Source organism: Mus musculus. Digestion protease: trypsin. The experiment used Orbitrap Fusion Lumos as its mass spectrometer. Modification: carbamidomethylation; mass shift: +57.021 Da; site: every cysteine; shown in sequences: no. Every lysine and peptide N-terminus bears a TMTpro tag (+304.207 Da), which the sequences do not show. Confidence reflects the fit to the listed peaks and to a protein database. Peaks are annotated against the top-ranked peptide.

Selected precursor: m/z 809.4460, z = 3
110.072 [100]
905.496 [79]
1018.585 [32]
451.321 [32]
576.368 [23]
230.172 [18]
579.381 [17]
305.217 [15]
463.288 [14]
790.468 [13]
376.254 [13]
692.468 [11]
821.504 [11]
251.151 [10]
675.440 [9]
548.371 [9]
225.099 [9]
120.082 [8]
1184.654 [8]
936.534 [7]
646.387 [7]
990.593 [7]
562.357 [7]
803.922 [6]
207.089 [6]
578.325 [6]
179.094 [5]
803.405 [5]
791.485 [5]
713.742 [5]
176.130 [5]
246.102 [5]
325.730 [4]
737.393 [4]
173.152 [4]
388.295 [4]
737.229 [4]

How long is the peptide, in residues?
16 residues in total.

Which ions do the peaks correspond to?
110.072,imm H
120.082,imm F
207.089,int. HS-18
225.099,int. HS
251.151,int. IH
305.217,whole tag
376.254,b1
451.321,y1
463.288,b2
548.371,a3
562.357,y2-17
576.368,b3
578.325,b8^2
579.381,y2
675.440,b4
692.468,y3
790.468,b5
803.405,b12^2
821.504,y4
905.496,b6
936.534,y5
1018.585,b7
1184.654,y7

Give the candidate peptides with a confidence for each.
1) ASIVDDIHSTFDELQK 99%

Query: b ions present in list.
b1, b2, b3, b4, b5, b6, b7, b8 and b12.

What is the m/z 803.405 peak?
Peak at m/z 803.405, assigned b12^2: the first 12 residues (ASIVDDIHSTFD), charge 2+.